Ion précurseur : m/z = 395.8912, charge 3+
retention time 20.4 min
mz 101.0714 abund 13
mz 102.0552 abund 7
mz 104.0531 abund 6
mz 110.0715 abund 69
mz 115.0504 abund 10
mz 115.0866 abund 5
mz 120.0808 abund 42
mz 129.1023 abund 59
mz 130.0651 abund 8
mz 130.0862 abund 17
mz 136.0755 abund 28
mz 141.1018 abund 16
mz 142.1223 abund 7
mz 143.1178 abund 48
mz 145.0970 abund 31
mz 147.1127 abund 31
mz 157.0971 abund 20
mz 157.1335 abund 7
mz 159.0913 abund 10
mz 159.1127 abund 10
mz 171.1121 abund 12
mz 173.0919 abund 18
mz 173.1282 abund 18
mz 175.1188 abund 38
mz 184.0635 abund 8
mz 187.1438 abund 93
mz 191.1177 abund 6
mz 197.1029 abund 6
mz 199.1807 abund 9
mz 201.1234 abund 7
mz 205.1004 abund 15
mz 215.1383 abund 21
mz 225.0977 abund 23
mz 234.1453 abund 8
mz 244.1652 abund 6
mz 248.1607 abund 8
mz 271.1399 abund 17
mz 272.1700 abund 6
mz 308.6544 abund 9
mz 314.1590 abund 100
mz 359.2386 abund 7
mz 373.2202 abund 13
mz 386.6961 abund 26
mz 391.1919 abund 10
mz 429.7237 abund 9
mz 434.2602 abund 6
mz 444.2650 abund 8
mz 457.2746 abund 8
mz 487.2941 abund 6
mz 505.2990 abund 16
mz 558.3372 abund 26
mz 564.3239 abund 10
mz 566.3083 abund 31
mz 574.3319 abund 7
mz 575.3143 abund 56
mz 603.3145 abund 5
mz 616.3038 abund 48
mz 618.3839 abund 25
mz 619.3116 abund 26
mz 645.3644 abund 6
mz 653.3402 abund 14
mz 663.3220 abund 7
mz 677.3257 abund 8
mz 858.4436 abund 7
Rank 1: ITIK[GG]PQTDR (high)
Mods: a diglycine remnant of ubiquitin on K4 | Chemical formula: C50H88N16O17 | Error: +0.4 ppm | Explained intensity: 20% | Bonds covered: 5 of 8 | Precursor neutral mass: 1184.652 Da | Residues the ladder does not order: I1-T2, P5-Q6, T7-D8
Matched peaks:
a2	187.1438
y5	616.3038
y1	175.1188
b2	215.1383
Q immonium	101.0714
y3	391.1919
y6++	429.7237
y5++	308.6544
y6	858.4436

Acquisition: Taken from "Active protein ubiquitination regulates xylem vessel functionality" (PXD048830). Source organism: Arabidopsis thaliana. Sample details: material: seedling; treatment: dexamethasone (DEX); dose: 10 uM; time: 6 h; medium: Murashige and Skoog medium; extract: ubiquitin remnant (K-ε-GG) peptide immunoprecipitation. The digest was prepared with trypsin. Instrument: Q Exactive Plus (fragmentation by HCD).